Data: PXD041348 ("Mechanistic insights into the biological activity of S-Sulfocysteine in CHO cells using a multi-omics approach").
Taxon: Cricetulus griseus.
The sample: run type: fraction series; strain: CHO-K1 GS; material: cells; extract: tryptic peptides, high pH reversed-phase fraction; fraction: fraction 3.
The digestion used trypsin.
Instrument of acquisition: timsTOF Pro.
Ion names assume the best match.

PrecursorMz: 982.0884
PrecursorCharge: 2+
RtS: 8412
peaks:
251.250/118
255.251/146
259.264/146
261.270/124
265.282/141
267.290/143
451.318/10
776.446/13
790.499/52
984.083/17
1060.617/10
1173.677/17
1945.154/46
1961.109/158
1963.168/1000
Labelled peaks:
| m/z | ion |
|---|---|
| 451.32 | y1 |
| 790.50 | y4 |
| 776.45 | b5 |
| 1173.68 | b9 |
| 1963.17 | prec |
Rank 1: (tmtpro)-AIASELGNLPELK(tmtpro) (good, 90%)
Explained intensity: 51%; Bonds covered: 3 of 12; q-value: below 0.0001; Precursor neutral mass: 1962.162 Da; Order taken from the database: A1-E5, L6-L9, P10-L12